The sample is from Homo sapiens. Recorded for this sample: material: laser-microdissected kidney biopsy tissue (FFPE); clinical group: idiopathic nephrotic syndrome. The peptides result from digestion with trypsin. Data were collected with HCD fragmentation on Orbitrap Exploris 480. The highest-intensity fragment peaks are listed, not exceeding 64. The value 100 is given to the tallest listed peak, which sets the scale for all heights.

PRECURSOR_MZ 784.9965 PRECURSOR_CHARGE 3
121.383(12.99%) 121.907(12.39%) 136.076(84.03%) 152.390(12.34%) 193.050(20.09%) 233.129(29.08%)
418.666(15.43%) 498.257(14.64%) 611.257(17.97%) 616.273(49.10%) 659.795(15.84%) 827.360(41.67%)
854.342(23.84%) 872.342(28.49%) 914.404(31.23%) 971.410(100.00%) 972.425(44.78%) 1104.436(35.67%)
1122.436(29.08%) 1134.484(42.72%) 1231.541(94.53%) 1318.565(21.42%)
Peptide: HGSGSGQSSSYSPYGSGSGW[+3.9949]SSSR
Probability: 35%
Alternative assignments: -
Measured neutral mass: 2351.968 Da
Marked peaks: {"immonium Y": 136.076, "b7": 611.257, "y12(2+)": 616.273, "y13(2+)": 659.795, "y8": 827.360, "b10-H2O": 854.342, "b10": 872.342, "y9": 914.404, "y10": 971.410, "b12-H2O": 1104.436, "b12": 1122.436, "y11": 1134.484, "y12": 1231.541, "y13": 1318.565}